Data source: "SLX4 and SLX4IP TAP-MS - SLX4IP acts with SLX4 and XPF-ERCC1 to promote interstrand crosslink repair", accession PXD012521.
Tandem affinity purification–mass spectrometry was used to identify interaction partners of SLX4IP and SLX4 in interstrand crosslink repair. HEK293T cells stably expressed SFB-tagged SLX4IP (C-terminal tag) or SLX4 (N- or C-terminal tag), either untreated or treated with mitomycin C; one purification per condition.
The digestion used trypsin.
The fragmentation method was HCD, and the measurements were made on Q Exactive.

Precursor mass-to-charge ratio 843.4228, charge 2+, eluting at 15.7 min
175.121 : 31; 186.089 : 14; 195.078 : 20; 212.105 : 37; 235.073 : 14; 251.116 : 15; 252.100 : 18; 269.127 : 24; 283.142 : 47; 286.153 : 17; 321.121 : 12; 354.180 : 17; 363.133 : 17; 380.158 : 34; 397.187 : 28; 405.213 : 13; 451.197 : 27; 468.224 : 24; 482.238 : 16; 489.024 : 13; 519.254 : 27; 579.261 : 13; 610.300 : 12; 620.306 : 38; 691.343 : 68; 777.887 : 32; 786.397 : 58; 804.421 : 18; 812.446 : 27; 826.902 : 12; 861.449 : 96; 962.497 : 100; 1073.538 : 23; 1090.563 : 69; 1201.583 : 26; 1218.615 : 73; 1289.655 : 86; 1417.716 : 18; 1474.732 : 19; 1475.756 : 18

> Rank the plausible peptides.
NPGQAQQTGLATNTER (very strong, 99%)

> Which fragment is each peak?
175.12 [y1] | 186.09 [internal GQ] | 195.08 [b2-NH3] | 212.11 [b2] | 251.12 [b3-H2O] | 252.10 [b3-NH3] | 269.13 [b3] | 283.14 [internal PGQ] | 286.15 [y2-H2O] | 354.18 [internal PGQA] | 380.16 [b4-NH3] | 397.19 [b4] | 405.21 [y3] | 451.20 [b5-NH3] | 468.22 [b5] | 482.24 [internal PGQAQ] | 519.25 [y4] | 579.26 [b6-NH3] | 610.30 [internal PGQAQQ] | 620.31 [y5] | 691.34 [y6] | 777.89 [y15-NH3(2+)] | 786.40 [y15(2+)] | 804.42 [y7] | 861.45 [y8] | 962.50 [y9] | 1073.54 [y10-NH3] | 1090.56 [y10] | 1201.58 [y11-NH3] | 1218.62 [y11] | 1289.66 [y12] | 1417.72 [y13] | 1474.73 [y14]

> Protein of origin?
Protein SLX4IP (SLX4IP, Q5VYV7), residues 374 to 389.

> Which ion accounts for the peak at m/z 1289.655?
The m/z 1289.655 peak is y12, meaning the last 12 residues (AQQTGLATNTER), charge 1+.